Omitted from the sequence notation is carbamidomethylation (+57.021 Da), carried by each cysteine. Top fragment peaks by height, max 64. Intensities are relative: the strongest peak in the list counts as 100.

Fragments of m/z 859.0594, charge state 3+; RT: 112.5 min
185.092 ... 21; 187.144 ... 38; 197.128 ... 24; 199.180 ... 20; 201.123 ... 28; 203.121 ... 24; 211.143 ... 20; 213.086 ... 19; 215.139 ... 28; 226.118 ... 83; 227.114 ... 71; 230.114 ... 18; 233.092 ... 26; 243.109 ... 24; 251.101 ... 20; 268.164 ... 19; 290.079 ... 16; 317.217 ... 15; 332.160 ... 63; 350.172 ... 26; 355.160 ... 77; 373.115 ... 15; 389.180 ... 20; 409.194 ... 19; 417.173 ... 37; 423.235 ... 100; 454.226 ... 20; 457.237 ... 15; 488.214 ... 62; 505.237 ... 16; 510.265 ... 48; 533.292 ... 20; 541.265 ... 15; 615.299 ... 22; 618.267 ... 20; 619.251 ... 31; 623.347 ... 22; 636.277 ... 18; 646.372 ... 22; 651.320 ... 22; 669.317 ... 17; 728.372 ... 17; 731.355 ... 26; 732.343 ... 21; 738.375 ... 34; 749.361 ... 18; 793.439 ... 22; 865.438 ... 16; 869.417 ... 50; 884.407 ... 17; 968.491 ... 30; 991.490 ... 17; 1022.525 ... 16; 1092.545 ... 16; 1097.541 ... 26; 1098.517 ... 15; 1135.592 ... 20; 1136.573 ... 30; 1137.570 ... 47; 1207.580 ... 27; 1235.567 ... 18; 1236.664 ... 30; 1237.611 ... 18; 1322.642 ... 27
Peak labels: 227.114: y2 +AH | 423.235: y4 +PV | 510.265: y5 +S | 623.347: y6 +L | 738.375: y7 +D | 869.417: y8 +M | 968.491: y9 +V | 1097.541: y10 +E | 1322.642: y12 +PQ | 230.114: b2 +QT | 505.237: b5 +GFA | 636.277: b6 +M | 749.361: b7 +L | 1207.580: y11-H2O | 213.086: b2-NH3 | 417.173: b4-NH3 | 488.214: b5-NH3 | 618.267: b6-H2O | 619.251: b6-NH3 | 731.355: b7-H2O | 732.343: b7-NH3 | 268.164: PVA internal | 355.160: PQE internal | 454.226: PQEV internal
Peptide call: QTGFAMLCETNPQEVMDLSPVAH (99%)
PTMs: only the fixed ones
Monoisotopic mass: 2574.1553 Da
Precursor mass error: +0.4 ppm
Share of listed intensity explained: 46%
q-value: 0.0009
Specificity: one end was not made by the enzyme
Residues whose order the peaks leave open: Q1-T2, G3-A5, C8-N11, P12-Q13, P20-V21, A22-H23

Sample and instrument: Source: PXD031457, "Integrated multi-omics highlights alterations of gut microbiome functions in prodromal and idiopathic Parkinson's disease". Multi-omics study (metagenomics, metatranscriptomics, metabolomics and metaproteomics) of fecal microbiomes from people with Parkinson's disease, people with idiopathic REM sleep behaviour disorder (a prodrome of Parkinson's disease) and healthy controls. These runs are label-free metaproteomics of stool samples, aimed at functional differences of the gut microbiome between the groups. Experimental condition: organism: human gut metagenome; material: feces. Protease: trypsin. Acquisition was done on Q Exactive HF.